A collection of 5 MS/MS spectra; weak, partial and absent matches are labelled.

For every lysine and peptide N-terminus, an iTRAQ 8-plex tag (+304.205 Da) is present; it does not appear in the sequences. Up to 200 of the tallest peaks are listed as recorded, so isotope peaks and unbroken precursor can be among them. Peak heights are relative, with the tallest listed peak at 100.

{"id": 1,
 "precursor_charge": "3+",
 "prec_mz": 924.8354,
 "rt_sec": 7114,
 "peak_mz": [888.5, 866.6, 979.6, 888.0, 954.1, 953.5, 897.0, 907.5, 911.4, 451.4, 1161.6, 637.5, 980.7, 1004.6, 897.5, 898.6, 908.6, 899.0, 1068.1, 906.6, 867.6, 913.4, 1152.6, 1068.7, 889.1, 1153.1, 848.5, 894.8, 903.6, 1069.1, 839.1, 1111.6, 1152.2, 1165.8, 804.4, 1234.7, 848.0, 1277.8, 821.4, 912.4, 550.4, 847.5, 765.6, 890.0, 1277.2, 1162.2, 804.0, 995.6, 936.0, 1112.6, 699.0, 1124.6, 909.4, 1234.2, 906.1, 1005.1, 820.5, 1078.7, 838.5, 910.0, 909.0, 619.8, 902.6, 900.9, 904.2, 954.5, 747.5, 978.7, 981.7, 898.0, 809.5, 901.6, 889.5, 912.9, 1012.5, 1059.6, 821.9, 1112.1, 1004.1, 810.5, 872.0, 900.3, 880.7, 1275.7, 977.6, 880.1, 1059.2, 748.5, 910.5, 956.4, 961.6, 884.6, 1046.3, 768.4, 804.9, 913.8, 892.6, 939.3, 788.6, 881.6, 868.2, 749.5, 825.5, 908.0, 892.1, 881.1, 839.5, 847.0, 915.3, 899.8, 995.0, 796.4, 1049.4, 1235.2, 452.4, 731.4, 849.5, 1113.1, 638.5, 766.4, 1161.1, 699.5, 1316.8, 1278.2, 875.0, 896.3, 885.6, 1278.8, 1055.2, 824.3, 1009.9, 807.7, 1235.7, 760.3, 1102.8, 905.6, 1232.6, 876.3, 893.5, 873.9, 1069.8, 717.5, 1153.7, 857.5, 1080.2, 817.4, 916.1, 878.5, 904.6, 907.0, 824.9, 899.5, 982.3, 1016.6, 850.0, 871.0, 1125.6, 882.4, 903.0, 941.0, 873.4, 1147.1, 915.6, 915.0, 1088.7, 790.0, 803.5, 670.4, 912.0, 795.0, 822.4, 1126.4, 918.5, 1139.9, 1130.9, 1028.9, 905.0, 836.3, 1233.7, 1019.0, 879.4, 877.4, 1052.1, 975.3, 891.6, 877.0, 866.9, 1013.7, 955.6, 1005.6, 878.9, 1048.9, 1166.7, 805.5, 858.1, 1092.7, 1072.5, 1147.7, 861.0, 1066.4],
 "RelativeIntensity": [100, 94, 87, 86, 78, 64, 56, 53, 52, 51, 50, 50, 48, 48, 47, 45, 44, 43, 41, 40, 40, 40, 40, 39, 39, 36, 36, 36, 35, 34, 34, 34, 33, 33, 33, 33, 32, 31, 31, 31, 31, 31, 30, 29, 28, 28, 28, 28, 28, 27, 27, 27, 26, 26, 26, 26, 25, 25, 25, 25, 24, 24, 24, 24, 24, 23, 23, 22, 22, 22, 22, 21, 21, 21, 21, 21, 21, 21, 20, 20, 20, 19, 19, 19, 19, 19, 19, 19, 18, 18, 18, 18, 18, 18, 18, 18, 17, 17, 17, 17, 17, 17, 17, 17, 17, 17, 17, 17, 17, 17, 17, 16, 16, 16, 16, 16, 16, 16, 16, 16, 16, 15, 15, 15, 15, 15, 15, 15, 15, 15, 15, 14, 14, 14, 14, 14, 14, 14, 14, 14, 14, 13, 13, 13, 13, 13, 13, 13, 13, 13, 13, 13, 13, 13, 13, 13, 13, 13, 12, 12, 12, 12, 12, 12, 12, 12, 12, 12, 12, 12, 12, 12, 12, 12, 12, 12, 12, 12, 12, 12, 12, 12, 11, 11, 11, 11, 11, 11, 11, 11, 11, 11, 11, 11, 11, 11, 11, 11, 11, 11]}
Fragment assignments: y1 at 451.4; y2 at 550.4; y3 at 637.5; y4 at 765.6; y5 at 866.6; y6 at 979.6; y7 at 1078.7; y8 at 1165.8; b4 at 848.5; b6 at 1124.6; b12²⁺ at 847.5; b13²⁺ at 897.0; b14²⁺ at 953.5; b16²⁺ at 1068.1; b17²⁺ at 1111.6; y1 13C at 452.4; y3 13C at 638.5; y4 13C at 766.4; b4 13C at 849.5; y6 13C at 980.7; b6 13C at 1125.6; y8 13C at 1166.7
Top candidate: REEEEFNTGPLSVLTQSVK via the M+1 peak (75%); else REEEEFN[+0.9840]TGPLSVLTQSVK (5%)

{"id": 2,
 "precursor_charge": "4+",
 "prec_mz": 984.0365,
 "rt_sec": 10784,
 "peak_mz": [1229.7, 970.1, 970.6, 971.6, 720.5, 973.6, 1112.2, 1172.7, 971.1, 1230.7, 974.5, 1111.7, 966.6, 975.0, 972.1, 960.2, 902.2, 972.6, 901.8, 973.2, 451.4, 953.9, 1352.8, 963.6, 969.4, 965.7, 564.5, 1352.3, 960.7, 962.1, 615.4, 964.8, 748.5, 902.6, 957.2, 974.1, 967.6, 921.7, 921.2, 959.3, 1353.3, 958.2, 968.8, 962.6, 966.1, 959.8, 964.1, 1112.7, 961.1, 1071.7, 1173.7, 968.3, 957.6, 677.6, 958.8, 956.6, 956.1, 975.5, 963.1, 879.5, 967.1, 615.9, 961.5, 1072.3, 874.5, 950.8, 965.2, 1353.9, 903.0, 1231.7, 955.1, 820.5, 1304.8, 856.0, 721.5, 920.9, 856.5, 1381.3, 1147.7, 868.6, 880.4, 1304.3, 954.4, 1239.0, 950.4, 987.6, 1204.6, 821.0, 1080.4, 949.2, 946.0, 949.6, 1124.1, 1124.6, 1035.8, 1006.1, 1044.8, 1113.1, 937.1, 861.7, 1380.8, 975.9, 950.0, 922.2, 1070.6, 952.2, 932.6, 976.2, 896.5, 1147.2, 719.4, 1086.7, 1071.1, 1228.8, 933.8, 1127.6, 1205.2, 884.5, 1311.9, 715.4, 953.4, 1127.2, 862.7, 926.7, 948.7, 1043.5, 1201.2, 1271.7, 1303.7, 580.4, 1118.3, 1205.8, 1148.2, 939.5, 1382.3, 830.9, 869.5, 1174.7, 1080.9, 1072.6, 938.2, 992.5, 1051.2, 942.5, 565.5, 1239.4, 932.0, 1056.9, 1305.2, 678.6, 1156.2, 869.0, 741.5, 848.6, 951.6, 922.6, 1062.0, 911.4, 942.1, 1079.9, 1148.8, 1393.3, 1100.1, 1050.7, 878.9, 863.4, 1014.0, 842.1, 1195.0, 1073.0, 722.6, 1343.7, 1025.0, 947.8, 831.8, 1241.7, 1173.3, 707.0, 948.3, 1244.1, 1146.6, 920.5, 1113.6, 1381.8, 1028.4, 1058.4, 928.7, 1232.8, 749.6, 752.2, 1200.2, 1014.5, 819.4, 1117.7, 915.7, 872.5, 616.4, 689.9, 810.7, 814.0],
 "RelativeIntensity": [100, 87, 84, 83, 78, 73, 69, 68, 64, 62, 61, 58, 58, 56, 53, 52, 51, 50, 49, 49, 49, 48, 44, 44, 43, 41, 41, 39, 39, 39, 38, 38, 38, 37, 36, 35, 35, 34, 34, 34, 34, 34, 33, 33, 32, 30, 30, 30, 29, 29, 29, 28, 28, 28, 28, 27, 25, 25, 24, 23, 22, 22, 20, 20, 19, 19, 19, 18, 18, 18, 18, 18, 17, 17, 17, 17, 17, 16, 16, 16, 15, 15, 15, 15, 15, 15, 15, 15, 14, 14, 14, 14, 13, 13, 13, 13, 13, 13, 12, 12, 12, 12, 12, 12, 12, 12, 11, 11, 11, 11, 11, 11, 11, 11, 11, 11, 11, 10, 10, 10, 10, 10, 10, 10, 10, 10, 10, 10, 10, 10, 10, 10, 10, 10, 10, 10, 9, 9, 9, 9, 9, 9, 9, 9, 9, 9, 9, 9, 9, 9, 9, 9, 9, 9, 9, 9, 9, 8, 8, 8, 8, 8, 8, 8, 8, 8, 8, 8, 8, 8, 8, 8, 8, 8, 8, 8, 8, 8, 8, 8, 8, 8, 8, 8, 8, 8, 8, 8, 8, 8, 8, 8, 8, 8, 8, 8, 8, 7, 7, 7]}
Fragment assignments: y1 at 451.4; y2 at 564.5; y3 at 677.6; y4 at 748.5; y5 at 861.7; y6 at 948.7; y7 at 1035.8; y9 at 1311.9; y18²⁺ at 1111.7; y19²⁺ at 1147.2; y22²⁺ at 1303.7; y23²⁺ at 1352.3; y24²⁺ at 1380.8; b5 at 720.5; b7 at 874.5; b8 at 987.6; b9 at 1044.8; b10 at 1172.7; b11 at 1229.7; y2 13C at 565.5; y3 13C at 678.6; b5 13C at 721.5; y4 13C at 749.6; b11 13C at 1230.7
Top candidate: LGGGMPGLGQGPPTDAPAVDTAEQVYISSLALLK via the M+1 peak (75%); else LGGGMPGLGQGPPTDAPAVDTAEQ[+0.9840]VYISSLALLK (10%)

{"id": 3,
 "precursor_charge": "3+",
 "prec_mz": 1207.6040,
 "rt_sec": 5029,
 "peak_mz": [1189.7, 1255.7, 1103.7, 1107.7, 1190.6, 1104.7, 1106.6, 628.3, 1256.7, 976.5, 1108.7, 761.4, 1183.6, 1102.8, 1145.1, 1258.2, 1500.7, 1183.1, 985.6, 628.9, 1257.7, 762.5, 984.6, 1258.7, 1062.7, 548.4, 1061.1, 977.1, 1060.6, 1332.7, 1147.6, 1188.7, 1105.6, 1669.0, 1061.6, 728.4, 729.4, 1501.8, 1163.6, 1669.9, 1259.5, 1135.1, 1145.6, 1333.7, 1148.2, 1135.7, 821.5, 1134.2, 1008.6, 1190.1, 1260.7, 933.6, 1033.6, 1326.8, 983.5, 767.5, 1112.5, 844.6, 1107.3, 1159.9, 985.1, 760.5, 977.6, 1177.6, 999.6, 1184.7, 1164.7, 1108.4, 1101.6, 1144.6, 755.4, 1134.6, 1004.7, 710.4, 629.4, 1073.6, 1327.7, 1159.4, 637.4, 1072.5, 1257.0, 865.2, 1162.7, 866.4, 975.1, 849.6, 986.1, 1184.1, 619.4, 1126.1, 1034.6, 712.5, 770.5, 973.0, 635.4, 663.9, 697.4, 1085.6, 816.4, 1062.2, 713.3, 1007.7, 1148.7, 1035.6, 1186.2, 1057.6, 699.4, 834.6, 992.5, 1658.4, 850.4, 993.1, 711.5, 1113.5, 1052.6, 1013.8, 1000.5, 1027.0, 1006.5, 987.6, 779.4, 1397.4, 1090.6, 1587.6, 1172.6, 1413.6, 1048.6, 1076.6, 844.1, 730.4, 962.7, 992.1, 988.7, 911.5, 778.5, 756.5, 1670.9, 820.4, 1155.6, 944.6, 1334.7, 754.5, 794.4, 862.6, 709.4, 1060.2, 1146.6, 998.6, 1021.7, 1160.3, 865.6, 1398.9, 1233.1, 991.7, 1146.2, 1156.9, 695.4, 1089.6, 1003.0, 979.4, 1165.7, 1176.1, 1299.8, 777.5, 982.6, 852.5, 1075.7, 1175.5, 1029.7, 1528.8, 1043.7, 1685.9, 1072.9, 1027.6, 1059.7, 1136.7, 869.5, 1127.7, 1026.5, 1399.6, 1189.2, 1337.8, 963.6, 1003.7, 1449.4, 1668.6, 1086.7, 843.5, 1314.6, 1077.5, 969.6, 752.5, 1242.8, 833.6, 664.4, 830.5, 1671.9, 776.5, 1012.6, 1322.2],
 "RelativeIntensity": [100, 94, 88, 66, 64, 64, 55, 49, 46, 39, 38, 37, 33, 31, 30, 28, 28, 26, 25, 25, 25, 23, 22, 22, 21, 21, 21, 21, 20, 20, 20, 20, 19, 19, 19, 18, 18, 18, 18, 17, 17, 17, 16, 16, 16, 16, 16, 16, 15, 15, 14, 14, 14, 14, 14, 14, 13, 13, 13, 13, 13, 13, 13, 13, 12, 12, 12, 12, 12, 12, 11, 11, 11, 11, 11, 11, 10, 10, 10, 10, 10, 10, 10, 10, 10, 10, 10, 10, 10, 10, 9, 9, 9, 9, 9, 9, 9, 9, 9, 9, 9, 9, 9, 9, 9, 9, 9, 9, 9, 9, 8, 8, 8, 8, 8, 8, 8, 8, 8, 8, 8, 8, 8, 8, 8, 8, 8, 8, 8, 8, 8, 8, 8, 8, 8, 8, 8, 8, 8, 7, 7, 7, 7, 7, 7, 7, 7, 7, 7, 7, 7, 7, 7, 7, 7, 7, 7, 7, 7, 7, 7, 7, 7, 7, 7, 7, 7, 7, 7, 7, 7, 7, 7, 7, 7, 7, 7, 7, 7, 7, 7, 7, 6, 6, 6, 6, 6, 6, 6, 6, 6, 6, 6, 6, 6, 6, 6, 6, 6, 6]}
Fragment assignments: y2 at 548.4; y3 at 619.4; y6 at 862.6; y7 at 933.6; y8 at 1004.7; y9 at 1101.6; y11 at 1255.7; y11²⁺ at 628.3; y12 at 1326.8; y18²⁺ at 976.5; y20²⁺ at 1060.6; y22²⁺ at 1144.6; b6 at 849.6; b8 at 1106.6; b10 at 1332.7; b12 at 1500.7; b14 at 1669.0; b20²⁺ at 1147.6; b21²⁺ at 1183.1; y11 13C at 1256.7; y12 13C at 1327.7; b10 13C at 1333.7; b12 13C at 1501.8; b14 13C at 1669.9
Top candidate: SEGAAEEQPEPAPAPEQEAAAPGPAAGGEAPK via the M+1 peak (45%); else SEGAAEEQPEPAPAPEQ[+0.9840]EAAAPGPAAGGEAPK (30%); else SEGAAEEQ[+0.9840]PEPAPAPEQEAAAPGPAAGGEAPK (15%)

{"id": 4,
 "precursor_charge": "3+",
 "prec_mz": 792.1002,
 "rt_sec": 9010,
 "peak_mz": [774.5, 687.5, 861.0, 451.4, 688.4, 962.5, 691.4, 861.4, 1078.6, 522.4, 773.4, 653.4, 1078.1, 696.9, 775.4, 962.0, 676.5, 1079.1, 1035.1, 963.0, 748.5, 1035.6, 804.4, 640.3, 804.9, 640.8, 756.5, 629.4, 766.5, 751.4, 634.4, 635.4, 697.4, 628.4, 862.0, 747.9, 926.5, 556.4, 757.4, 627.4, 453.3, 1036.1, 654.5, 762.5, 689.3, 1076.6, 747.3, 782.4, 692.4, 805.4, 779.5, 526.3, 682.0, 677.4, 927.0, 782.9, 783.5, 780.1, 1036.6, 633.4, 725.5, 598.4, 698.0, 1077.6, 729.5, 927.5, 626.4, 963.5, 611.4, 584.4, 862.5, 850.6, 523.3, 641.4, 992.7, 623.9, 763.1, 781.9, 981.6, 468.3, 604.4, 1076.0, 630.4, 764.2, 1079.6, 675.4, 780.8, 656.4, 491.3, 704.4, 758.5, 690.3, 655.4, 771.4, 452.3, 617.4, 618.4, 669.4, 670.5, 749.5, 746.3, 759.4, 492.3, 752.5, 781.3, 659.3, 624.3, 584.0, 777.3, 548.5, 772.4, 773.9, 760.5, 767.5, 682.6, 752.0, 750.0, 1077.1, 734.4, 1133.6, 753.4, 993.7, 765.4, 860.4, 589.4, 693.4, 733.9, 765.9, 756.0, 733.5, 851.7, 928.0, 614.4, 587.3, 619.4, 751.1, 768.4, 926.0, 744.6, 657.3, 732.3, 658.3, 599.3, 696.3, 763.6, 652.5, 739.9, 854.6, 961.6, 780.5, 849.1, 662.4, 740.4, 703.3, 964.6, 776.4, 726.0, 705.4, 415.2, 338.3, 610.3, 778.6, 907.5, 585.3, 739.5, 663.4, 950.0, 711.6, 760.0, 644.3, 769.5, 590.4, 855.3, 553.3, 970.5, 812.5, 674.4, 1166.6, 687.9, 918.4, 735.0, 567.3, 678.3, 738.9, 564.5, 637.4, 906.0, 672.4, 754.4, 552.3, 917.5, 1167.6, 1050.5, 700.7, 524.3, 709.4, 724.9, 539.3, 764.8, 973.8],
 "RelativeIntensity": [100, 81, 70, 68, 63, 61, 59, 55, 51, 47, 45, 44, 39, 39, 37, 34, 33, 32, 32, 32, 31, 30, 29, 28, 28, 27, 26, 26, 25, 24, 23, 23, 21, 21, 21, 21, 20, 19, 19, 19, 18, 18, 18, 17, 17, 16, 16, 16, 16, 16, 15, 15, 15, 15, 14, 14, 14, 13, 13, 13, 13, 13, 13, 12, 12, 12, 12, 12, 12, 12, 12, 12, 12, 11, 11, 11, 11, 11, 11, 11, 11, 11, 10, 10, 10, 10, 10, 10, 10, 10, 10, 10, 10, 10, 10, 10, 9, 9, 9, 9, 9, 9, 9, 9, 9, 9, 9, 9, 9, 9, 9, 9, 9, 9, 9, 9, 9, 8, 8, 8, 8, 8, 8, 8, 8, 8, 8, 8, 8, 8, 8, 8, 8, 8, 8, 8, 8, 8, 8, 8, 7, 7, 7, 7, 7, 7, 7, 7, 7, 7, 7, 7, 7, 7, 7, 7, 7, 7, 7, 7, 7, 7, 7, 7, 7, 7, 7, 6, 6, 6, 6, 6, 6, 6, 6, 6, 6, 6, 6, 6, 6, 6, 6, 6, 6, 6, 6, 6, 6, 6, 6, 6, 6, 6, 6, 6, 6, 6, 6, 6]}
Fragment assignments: y1 at 451.4; y2 at 522.4; y4 at 751.4; y5 at 850.6; y6 at 981.6; y8²⁺ at 604.4; b9 at 1166.6; b9²⁺ at 584.0; b11²⁺ at 696.9; b12²⁺ at 762.5; b15²⁺ at 926.5; b16²⁺ at 962.5; b10²⁺ or y9²⁺ at 640.3; b4 or y10²⁺ at 675.4; y1 13C at 452.3; y2 13C at 523.3; y5 13C at 851.7
Top candidate: IAEGFSDAALIMVDNAK via the M+1 peak (85%)
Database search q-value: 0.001

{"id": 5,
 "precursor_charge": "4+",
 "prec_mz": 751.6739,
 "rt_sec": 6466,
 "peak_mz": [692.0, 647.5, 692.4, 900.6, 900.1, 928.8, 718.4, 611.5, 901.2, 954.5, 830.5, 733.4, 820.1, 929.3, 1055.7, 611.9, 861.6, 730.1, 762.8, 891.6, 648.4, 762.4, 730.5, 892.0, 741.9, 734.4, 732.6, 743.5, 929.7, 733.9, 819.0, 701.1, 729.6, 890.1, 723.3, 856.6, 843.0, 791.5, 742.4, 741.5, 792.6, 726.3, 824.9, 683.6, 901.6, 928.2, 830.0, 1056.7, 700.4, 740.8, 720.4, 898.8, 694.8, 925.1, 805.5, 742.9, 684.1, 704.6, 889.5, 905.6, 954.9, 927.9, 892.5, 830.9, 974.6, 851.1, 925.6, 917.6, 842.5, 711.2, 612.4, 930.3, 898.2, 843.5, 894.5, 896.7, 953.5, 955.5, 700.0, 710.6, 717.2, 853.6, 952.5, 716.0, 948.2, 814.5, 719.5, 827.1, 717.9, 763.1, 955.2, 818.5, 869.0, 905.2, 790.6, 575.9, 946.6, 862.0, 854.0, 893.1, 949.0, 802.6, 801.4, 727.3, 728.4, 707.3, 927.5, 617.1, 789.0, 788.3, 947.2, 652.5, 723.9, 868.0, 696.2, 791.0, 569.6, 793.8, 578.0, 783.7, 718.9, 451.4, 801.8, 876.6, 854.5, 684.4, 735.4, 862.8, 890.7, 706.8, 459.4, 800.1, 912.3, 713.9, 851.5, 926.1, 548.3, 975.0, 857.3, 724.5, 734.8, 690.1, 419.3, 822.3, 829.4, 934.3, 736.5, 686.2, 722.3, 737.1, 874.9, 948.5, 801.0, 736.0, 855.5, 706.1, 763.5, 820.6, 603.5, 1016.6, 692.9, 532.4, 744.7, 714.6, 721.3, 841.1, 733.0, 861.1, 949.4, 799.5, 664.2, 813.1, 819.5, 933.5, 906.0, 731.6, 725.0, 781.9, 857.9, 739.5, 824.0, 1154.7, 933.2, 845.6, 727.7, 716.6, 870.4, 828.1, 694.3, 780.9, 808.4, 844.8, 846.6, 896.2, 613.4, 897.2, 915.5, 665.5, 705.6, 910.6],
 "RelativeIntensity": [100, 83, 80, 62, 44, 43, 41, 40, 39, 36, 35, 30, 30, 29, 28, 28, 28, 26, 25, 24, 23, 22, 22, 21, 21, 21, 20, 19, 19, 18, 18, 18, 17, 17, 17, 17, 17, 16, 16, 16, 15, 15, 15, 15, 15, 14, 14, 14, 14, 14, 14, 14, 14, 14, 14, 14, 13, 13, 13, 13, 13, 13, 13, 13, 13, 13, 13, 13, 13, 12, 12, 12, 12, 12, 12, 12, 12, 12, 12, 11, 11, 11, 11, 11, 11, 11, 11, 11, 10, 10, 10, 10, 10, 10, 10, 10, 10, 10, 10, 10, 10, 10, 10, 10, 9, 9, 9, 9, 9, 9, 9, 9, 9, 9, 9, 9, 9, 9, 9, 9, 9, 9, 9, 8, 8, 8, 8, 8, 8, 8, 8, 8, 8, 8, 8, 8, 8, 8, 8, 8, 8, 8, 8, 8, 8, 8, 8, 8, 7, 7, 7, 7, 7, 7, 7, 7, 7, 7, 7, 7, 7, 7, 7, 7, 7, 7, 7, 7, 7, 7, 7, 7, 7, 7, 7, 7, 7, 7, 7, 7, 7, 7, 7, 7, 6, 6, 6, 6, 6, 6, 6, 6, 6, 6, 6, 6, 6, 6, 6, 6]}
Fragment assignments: y3 at 704.6; y4 at 791.5; y5 at 954.5; y6 at 1055.7; y7 at 1154.7; y14²⁺ at 891.6; b1 at 419.3; b2 at 532.4; b3 at 603.5; b4 at 718.4; b6²⁺ at 611.5; y3 13C at 705.6; y6 13C at 1056.7
Top candidate: NLADKAPSMVAAAVTYSKPR via the M+1 peak (70%)

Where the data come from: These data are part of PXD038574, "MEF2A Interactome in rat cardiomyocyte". The sample originates from Rattus norvegicus. Experimental condition: strain: Sprague Dawley; material: primary neonatal cardiomyocytes; treatment: anti-Flag immunoprecipitation; medium: DMEM/F12 with 10% fetal bovine serum; mixed conditions: 3 Flag-MEF2A transfected and 3 non-transfected control IPs. Digestion of the proteins employed trypsin. Fragmentation by CID; spectra measured on Orbitrap Fusion. Expect fragment mass errors of up to 0.5 m/z.